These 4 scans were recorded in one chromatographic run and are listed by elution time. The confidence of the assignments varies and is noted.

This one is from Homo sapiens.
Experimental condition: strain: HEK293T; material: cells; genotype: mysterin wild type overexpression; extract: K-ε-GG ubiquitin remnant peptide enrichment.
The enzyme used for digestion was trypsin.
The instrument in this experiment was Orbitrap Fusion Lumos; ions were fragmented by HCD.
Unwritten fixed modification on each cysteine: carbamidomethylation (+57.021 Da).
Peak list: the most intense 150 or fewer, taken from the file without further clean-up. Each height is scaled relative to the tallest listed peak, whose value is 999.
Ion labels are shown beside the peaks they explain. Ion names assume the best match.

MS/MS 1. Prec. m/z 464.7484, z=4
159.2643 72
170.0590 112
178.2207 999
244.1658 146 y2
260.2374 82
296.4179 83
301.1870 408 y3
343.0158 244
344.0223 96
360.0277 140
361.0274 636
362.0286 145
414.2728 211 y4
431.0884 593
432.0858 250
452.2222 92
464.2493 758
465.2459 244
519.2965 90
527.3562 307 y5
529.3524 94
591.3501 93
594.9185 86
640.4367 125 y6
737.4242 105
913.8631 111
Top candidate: WSHEAEFSK[+114.0429]ILIGPK
Match confidence: high
Formula: C86H130N22O24 | Matched intensity: 19% | Protein match: Diacylglycerol lipase-beta (DAGLB, Q8NCG7)

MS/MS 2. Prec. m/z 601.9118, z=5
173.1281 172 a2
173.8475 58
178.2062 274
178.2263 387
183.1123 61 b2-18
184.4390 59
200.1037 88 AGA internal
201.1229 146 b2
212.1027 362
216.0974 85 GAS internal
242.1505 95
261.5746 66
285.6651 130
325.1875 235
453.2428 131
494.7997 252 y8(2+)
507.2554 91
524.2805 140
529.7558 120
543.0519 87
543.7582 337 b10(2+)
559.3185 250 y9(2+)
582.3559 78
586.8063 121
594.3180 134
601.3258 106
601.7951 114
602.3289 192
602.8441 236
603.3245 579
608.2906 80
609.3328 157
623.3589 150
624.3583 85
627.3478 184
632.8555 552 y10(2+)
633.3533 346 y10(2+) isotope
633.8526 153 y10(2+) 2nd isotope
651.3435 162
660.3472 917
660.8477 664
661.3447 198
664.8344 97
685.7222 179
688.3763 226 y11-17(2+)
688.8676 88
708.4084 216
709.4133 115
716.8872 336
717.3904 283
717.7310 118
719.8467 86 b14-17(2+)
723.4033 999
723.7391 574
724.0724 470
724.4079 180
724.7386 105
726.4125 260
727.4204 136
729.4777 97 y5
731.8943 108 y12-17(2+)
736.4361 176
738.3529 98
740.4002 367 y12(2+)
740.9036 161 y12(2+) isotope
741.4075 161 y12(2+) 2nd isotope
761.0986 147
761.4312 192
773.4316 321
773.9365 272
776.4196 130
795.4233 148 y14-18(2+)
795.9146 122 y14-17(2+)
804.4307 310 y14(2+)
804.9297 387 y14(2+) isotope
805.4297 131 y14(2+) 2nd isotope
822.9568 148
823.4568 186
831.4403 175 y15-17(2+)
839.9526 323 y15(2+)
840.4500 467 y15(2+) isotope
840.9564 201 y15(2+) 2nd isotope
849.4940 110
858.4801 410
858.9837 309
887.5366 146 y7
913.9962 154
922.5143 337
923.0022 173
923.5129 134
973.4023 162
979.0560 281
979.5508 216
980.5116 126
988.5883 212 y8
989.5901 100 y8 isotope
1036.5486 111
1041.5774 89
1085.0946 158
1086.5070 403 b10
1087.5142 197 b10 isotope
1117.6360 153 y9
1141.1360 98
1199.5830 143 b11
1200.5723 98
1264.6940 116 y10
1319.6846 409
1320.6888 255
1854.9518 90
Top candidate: LSELDDRADALQAGASQFETSAAK[+114.0429]LKR
Match confidence: low
Close rivals: LSELDDRADALQAGASQFETSAAKLK[+114.0429]R (low)

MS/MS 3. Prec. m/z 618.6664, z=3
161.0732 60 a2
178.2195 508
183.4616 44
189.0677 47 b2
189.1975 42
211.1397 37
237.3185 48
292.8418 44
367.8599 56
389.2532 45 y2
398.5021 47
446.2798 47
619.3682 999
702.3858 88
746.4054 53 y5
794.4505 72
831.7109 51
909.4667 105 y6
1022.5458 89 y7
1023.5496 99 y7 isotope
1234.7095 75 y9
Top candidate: GMGGAFVLVLYDEIK[+114.0429]K
Match confidence: low
Close rivals: GMGGAFVLVLYDELK[+114.0429]K (low)

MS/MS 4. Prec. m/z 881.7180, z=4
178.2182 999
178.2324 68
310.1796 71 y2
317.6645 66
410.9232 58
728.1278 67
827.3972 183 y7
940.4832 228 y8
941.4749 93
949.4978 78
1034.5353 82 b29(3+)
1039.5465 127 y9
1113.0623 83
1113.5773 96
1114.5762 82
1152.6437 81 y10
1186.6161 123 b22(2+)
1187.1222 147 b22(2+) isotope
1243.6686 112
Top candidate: SK[+114.0429]PIIAEPEIHGAQPLDGVTGFLVLMSEGLYK
Match confidence: low